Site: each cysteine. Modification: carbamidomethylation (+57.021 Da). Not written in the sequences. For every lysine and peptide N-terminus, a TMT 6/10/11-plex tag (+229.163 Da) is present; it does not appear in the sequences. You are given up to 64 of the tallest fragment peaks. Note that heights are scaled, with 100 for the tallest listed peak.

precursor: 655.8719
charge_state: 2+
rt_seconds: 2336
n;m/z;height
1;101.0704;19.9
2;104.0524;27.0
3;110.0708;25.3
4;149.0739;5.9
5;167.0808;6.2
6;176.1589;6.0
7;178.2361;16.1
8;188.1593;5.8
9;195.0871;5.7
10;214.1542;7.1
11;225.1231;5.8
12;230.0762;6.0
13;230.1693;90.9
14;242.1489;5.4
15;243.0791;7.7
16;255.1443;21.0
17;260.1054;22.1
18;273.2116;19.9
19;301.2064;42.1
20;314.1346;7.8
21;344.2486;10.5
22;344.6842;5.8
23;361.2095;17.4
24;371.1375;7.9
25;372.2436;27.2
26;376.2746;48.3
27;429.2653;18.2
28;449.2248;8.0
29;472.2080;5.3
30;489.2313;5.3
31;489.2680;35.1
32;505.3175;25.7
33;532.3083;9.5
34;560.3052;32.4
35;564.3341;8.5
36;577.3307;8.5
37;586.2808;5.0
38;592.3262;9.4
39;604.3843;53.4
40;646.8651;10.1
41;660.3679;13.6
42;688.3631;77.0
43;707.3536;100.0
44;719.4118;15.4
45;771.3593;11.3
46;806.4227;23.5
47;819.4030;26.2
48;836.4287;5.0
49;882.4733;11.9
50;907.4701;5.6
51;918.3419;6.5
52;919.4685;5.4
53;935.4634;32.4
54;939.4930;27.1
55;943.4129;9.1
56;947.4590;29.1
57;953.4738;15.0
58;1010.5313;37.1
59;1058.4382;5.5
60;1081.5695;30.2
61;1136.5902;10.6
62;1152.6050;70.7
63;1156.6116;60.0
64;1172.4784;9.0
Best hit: AAGYDVEK (prob. 99%)
PTMs: only the fixed ones
Chemical formula: C53[13C]8H97N11[15N]2O18
Monoisotopic mass: 1309.7284 Da
Error: +0.7 ppm
Bond coverage: 7 of 7
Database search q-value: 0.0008
Neutral mass: 1309.729 Da
Termini: one end was not made by the enzyme
Residues whose order the peaks leave open: none
Peak assignments:
  230.1693 whole tag
  273.2116 a1
  301.2064 b1
  344.2486 a2
  372.2436 b2
  376.2746 y1
  429.2653 b3
  505.3175 y2
  564.3341 a4
  592.3262 b4
  604.3843 y3
  646.8651 precursor-H2O²⁺
  707.3536 b5
  719.4118 y4
  806.4227 b6
  882.4733 y5
  907.4701 a7
  935.4634 b7
  939.4930 y6
  1010.5313 y7

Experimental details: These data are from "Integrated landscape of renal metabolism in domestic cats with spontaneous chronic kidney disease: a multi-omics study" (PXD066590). Sample: Felis catus. Sample conditions: material: kidney cortex. The sample was digested using trypsin. Instrument used: Orbitrap Fusion Lumos.